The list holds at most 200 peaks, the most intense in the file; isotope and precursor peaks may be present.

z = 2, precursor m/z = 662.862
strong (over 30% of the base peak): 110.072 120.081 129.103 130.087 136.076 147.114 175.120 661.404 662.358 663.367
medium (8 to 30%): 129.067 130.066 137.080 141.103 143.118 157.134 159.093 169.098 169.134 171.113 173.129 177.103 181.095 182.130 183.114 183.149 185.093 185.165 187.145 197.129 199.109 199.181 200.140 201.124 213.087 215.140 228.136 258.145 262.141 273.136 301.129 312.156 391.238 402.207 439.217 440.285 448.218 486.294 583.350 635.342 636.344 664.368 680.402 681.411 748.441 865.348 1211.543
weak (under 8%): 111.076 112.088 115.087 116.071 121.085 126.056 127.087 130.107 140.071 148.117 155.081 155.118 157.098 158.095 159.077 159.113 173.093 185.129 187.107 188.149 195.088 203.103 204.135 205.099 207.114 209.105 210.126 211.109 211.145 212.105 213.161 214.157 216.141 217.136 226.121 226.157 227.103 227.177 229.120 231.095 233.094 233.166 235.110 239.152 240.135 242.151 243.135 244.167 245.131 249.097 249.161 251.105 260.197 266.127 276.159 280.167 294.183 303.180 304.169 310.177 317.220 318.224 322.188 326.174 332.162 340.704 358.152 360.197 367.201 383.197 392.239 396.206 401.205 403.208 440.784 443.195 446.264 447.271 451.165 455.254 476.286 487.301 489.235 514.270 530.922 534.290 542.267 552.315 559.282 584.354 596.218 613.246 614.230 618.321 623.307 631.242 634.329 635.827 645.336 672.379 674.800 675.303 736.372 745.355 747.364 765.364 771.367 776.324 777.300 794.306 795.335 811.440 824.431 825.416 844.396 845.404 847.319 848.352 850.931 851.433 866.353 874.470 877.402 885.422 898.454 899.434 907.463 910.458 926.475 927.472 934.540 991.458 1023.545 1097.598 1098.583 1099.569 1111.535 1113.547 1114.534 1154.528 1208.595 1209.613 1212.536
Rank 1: QVYSVIPVYEK [near certain]
Modifications: none
Molecular formula: C63H97N13O18
Explained intensity: 23%
Precursor neutral mass: 1323.709 Da
Residues the ladder does not order: Q1-V2, S4-V5, P7-V8
Labelled peaks:
* 147.11 = y1
* 276.16 = y2
* 439.22 = y3
* 635.34 = y5
* 748.44 = y6
* 934.54 = y8
* 1097.60 = y9
* 228.14 = b2
* 129.10 = y1-H2O
* 130.09 = y1-NH3
* 258.15 = y2-H2O
* 618.32 = y5-NH3
* 210.13 = b2-H2O
* 211.11 = b2-NH3
* 559.28 = b5-H2O
* 672.38 = b6-H2O
* 200.14 = a2
* 360.20 = internal-PVY
* 489.24 = internal-PVYE
* 136.08 = imm Y
* 130.11 = y1-H2O isotope
* 137.08 = imm Y isotope
* 148.12 = y1 isotope
* 636.34 = y5 isotope

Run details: Enzymatic digestion was performed using trypsin. Method used for fragmentation: HCD.